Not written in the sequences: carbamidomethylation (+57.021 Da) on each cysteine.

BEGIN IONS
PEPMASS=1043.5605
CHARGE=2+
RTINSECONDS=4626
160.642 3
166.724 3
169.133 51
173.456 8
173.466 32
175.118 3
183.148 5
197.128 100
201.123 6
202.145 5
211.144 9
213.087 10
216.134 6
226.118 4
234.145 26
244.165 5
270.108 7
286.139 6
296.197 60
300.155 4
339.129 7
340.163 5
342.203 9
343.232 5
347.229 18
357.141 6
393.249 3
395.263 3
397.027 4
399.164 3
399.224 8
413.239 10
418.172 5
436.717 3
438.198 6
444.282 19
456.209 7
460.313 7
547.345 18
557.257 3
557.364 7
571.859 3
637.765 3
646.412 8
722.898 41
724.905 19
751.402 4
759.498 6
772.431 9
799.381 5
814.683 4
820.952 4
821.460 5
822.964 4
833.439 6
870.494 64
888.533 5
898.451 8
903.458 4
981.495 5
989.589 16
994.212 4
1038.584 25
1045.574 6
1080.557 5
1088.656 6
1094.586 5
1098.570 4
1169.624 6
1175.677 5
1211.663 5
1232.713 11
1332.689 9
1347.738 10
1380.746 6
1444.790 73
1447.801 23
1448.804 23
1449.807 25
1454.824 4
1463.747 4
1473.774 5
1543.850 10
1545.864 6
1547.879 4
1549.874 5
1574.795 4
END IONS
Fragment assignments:
m/z 342.203: b3
m/z 347.229: y3
m/z 413.239: b4
m/z 444.282: y4
m/z 557.364: y5
m/z 870.494: y8
m/z 1038.584: y10
m/z 1169.624: y11
m/z 1332.689: y12
Peptide call: LLDAVLEYMPAPTDIPSIK [highly likely, 95%]
Modifications: none
Calculated mass: 2085.1068 Da
Precursor error: -0.2 ppm
Bond coverage: 9 of 18
Measured neutral mass: 2085.106 Da
Stretches of unproven order: L1-D3, V5-E7, P10-A11, P12-D14, S17-K19

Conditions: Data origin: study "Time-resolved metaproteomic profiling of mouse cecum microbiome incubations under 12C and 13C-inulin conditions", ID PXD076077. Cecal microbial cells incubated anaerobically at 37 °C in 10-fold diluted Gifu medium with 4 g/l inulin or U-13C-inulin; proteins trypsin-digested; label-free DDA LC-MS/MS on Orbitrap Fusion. Digested with trypsin. Fragmentation: HCD; instrument: Orbitrap Fusion.